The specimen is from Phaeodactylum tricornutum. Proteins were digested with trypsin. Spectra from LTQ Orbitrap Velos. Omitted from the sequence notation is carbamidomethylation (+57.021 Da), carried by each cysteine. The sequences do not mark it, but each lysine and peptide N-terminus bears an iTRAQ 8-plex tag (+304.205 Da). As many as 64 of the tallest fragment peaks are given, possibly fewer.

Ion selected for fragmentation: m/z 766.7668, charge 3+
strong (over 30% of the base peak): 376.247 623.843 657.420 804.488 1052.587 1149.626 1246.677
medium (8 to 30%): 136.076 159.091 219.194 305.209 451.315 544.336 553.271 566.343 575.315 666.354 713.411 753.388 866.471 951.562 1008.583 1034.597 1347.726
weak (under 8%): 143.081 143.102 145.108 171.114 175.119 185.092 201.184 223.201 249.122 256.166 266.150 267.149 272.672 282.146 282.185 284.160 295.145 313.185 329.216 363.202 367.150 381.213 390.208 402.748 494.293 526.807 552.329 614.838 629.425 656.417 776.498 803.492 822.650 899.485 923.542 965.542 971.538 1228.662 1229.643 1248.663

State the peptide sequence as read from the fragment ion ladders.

The precursor at m/z 766.7668 with charge 3+ has a neutral mass of 2297.279 Da.

y ladder, read from the C-terminal end, beginning with water plus a proton (19.018):
y1 175.119: +156.101 = R
y? 390.208: +215.089 = perhaps N + T, or Q + S (order unknown)
y? 553.271: +163.063 = Y
y? 666.354: +113.083 = L/I
y? 753.388: +87.034 = S
y? 866.471: +113.083 = L/I
y? 965.542: +99.071 = V
y? 1149.626: +184.084 = perhaps P + S (order unknown)
y? 1246.677: +97.051 = P
y? 1347.726: +101.049 = T
Last y -> MH+ (whole peptide): 950.56 = residues not identified by this step

Here is the b series, read from the N-terminus and starting from a proton (1.007):
b1 376.247: +375.240 = A with the terminal +304.21
b3 544.336: +168.089 = perhaps A + P (order unknown)
b4 657.420: +113.084 = L/I
b5 804.488: +147.068 = F
b6 951.562: +147.074 = F

Partial sequence: A{168.089}LFFTP{184.084}VLSLY{215.089}R. Any L could be I.

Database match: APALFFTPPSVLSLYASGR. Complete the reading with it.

- PA: calculated 168.090, observed 168.089
- PS: calculated 184.085, observed 184.084
- ASG: calculated 215.091, observed 215.089
Its calculated mass is 2297.273 Da, and the precursor gives 2297.279.

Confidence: 99%
Interpreted peaks:
y12^2: 623.843
y12: 1246.677
b4: 657.420
b1: 376.247
b5: 804.488
y11: 1149.626
b3: 544.336
y8: 866.471
y7: 753.388
b6: 951.562
b7-18: 1034.597
y13: 1347.726
y11^2: 575.315
y5: 553.271
Imm-Y: 136.076
y6: 666.354
y9: 965.542
a4: 629.425
internal-PSV: 284.160
internal-FT: 249.122
internal-PPS: 282.146
y4: 390.208
internal-PPSV: 381.213
a5: 776.498
y12-17: 1229.643
y12-18^2: 614.838
internal-FF-28: 267.149
y12-18: 1228.662
y1: 175.119
internal-PS: 185.092
internal-PSV-18: 266.150
internal-FF: 295.145
internal-PPSVL: 494.293